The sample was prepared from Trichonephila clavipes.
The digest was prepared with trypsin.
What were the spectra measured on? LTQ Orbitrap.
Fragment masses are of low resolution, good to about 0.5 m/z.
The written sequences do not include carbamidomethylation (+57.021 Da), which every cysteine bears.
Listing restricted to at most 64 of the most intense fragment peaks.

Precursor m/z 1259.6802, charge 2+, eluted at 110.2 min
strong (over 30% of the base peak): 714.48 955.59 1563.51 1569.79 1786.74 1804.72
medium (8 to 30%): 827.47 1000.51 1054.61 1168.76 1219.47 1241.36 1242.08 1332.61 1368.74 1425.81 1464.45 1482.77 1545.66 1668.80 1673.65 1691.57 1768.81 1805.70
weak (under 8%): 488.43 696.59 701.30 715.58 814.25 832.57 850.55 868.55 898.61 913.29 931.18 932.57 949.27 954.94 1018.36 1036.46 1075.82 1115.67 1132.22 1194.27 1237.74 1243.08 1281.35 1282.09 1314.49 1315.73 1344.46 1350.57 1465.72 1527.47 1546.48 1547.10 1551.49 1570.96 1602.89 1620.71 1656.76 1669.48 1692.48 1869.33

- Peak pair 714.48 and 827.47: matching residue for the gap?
  The gap is 112.99, which matches leucine or isoleucine (L/I), residue mass 113.08.

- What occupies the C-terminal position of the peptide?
  Arginine (R).

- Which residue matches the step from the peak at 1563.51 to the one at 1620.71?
  gap=57.20; residue=glycine (G); residue mass=57.02

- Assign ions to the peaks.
  y6+ 714.48, b19+ 1804.72, b19-H2O+ 1786.74, y9+ 955.59, y16+ 1569.79, b16+ 1563.51, y7+ 827.47, b18+ 1691.57, y15+ 1482.77, y11+ 1168.76, b18-H2O+ 1673.65, y10+ 1054.61, b19+ isotope 1805.70, b16-H2O+ 1545.66, y13+ 1368.74, y14+ 1425.81, b14-H2O+ 1332.61, y17+ 1668.80, b15+ 1464.45, b13-H2O+ 1219.47, b14+ 1350.57, y4+ 488.43, b10-H2O+ 1018.36, b17+ 1620.71, b9-NH3+ 932.57, b16-H2O+ isotope 1546.48, y16+ isotope 1570.96, y8+ 898.61, b8-H2O+ 832.57, b18+ isotope 1692.48, y6+ isotope 715.58, b17-H2O+ 1602.89, b10+ 1036.46, y15-NH3+ 1465.72, b9+ 949.27, b13+ 1237.74, b8+ 850.55

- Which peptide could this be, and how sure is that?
  VNSFTTSLVSGGSLNVGALPEIISR (0.99)

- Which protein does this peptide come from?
  Major ampullate spidroin 3C variant 1 (MaSp3C1, A0A8X7BMM6), residues 1933 to 1957.